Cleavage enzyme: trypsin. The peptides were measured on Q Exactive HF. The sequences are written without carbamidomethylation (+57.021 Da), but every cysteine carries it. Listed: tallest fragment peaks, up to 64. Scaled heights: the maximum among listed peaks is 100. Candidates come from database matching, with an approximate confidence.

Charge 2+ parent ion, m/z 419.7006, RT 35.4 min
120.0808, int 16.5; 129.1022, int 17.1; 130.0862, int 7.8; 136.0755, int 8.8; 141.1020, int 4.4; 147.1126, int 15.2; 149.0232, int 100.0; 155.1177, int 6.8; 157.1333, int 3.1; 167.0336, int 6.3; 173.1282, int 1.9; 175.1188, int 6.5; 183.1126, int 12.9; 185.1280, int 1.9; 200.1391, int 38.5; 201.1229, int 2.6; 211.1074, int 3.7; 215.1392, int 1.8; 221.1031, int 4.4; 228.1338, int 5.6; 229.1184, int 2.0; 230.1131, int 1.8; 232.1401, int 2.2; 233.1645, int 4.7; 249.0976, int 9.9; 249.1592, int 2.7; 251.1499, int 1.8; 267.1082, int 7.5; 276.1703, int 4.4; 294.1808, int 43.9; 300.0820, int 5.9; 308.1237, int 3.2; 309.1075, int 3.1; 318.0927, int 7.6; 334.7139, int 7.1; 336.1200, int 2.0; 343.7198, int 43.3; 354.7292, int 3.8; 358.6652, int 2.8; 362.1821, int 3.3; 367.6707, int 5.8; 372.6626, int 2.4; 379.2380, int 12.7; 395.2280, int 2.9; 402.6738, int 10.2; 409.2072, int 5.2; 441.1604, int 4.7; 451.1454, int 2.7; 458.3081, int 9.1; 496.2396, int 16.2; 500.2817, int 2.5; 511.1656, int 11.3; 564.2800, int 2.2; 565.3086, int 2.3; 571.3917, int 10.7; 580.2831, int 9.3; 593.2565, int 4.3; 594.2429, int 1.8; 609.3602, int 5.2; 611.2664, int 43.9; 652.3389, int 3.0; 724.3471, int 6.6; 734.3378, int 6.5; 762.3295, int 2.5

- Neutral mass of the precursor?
  A neutral mass of 837.387 Da follows from (m/z − 1.00728) × 2.

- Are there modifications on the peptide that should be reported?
  The answer is no.

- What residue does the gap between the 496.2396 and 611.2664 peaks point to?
  The distance between the peaks is 115.0268, which fits the residue mass of aspartate (D), 115.0269.

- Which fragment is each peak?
  y1 +K	147.1126
y2 +F	294.1808
y3 +D	409.2072
y4 +S	496.2396
y5 +D	611.2664
y6 +L	724.3471
b2 +NL	228.1338
y1-H2O	129.1022
y1-NH3	130.0862
y2-H2O	276.1703
y5-H2O	593.2565
y5-NH3	594.2429
b2-NH3	211.1074
a2	200.1391
DSD-H2O internal	300.0820
DSD internal	318.0927
immonium F	120.0808

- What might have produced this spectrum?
  1. NLDSDFK: 0.99

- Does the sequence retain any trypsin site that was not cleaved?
  None present.

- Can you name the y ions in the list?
  y1, y2, y3, y4, y5 and y6.